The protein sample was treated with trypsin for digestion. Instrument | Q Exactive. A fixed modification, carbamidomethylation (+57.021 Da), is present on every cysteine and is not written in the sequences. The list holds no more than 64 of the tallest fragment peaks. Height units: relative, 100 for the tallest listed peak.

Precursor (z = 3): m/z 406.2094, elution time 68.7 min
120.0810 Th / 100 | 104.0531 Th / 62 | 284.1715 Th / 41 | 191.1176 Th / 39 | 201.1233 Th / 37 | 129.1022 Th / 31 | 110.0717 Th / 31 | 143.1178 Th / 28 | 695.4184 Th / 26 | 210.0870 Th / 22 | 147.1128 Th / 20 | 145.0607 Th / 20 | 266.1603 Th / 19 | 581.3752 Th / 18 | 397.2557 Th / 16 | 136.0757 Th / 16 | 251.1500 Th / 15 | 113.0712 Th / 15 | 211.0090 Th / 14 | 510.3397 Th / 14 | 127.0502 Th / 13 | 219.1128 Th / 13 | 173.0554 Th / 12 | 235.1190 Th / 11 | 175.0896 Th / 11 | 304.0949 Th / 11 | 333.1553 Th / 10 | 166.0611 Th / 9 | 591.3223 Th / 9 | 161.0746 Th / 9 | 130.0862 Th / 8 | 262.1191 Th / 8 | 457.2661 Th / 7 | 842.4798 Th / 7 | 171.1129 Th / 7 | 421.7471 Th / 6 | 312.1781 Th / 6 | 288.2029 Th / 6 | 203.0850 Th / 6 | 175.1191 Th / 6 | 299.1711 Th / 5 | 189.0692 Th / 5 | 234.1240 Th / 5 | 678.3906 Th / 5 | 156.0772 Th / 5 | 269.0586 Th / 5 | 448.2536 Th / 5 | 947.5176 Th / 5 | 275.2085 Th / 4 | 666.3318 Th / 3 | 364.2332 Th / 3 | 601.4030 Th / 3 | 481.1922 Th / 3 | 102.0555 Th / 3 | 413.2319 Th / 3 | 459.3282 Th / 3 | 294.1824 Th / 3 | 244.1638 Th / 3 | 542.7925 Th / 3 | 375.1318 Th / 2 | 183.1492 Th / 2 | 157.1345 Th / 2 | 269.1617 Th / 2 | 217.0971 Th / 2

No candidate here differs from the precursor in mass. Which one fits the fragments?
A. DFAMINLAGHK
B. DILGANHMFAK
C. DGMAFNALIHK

DGMAFNALIHK, choice C. The b and y ion matches total 2 for A, 1 for B and 12 for C.

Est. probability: 99%
Peak assignments: 120.0810 = imm F | 104.0531 = imm M | 284.1715 = y2 | 191.1176 = int. AF-CO | 129.1022 = y1-H2O | 110.0717 = imm H | 695.4184 = y6 | 147.1128 = y1 | 145.0607 = a2 | 266.1603 = y2-H2O | 581.3752 = y5 | 397.2557 = y3 | 251.1500 = int. IH | 510.3397 = y4 | 219.1128 = int. AF | 173.0554 = b2 | 175.0896 = int. MA-CO | 304.0949 = b3 | 333.1553 = int. AFN | 161.0746 = int. GM-CO | 130.0862 = y1-NH3 | 262.1191 = int. FN | 457.2661 = y8 2+ | 842.4798 = y7 | 421.7471 = y7 2+ | 203.0850 = int. MA | 299.1711 = int. NAL | 189.0692 = int. GM | 234.1240 = int. FN-CO | 678.3906 = y6-NH3 | 364.2332 = int. LIH | 413.2319 = y7-NH3 2+ | 375.1318 = b4